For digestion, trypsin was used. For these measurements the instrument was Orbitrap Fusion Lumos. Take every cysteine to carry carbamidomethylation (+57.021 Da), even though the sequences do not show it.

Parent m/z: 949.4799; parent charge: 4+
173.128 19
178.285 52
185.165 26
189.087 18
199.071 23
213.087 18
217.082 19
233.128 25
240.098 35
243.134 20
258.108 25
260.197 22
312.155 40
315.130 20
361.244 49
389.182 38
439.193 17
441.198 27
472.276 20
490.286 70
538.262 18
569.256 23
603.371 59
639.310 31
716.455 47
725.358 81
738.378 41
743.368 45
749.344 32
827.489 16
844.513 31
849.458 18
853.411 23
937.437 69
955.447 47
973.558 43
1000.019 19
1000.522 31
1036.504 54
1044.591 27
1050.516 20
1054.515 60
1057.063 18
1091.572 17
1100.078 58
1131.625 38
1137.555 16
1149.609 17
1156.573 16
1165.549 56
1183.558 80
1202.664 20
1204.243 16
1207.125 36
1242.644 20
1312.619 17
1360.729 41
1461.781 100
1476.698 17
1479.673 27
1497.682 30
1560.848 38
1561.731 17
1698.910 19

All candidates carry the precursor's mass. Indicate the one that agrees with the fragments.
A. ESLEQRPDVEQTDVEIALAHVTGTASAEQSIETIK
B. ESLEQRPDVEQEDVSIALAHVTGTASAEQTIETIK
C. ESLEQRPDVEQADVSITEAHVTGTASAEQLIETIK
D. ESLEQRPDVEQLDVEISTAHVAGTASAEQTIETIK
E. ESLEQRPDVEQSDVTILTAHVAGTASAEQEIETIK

C = ESLEQRPDVEQADVSITEAHVTGTASAEQLIETIK. Totals of matched b and y ions: 10 for A, 10 for B, 26 for C, 10 for D and 10 for E.

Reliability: almost certain
Labelled peaks: 260.197 [y(2)+], 361.244 [y(3)+], 490.286 [y(4)+], 603.371 [y(5)+], 716.455 [y(6)+], 844.513 [y(7)+], 973.558 [y(8)+], 1044.591 [y(9)+], 1131.625 [y(10)+], 1202.664 [y(11)+], 1360.729 [y(13)+], 1461.781 [y(14)+], 1560.848 [y(15)+], 849.458 [y(16)++], 1000.019 [y(19)++], 1100.078 [y(21)++], 1149.609 [y(22)++], 1207.125 [y(23)++], 1242.644 [y(24)++], 217.082 [b(2)+], 743.368 [b(6)+], 955.447 [b(8)+], 1054.515 [b(9)+], 1183.558 [b(10)+], 1497.682 [b(13)+], 749.344 [b(13)++], 472.276 [y(4)-H2O+], 827.489 [y(7)-NH3+], 1091.572 [y(21)-NH3++], 199.071 [b(2)-H2O+], 312.155 [b(3)-H2O+], 441.198 [b(4)-H2O+], 569.256 [b(5)-H2O+], 725.358 [b(6)-H2O+], 937.437 [b(8)-H2O+], 1036.504 [b(9)-H2O+], 1165.549 [b(10)-H2O+], 1479.673 [b(13)-H2O+], 189.087 [a(2)+], 213.087 [int. PD], 240.098 [int. EQ-H2O], 243.134 [int. LE], 258.108 [int. EQ], 315.130 [int. QAD], 439.193 [int. TEAH], 1000.522 [y(19)++ 13C]